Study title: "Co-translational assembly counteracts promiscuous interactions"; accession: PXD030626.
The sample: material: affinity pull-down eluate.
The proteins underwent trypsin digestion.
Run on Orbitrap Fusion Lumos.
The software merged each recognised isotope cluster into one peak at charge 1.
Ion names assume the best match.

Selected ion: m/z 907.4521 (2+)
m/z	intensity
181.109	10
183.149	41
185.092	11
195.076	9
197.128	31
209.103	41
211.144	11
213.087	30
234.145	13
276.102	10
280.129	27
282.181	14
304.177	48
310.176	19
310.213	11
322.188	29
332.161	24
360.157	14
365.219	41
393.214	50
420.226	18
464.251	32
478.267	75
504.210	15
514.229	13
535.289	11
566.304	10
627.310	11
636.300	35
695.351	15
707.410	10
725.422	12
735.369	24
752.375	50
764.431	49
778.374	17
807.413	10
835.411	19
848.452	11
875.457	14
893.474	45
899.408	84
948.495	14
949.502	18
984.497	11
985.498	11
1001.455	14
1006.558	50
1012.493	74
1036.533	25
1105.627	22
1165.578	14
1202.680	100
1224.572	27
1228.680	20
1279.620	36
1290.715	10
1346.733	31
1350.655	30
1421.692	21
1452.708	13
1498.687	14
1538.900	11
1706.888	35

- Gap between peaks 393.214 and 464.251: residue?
  The interval measures 71.037 and matches alanine (A), residue mass 71.037.

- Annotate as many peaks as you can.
  y2 234.145, b3 280.129, API internal 282.181, a4 365.219, b4 393.214, y3 420.226, b5 464.251, b6 535.289, y5 636.300, y6 735.369, b8 778.374, y15-H2O(2+) 807.413, y7 848.452, y8 949.502, y9 1036.533, y10 1165.578, y11 1279.620, y12 1350.655, y13 1421.692

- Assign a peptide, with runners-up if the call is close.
  (-17.03)-QAPIAANESTIVSEWSK (secure)

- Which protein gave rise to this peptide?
  Nuclear GTP-binding protein NUG1 (NUG1, P40010), residues 478 to 494.

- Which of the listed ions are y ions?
  y2, y3, y5, y6, y7, y8, y9, y10, y11, y12 and y13.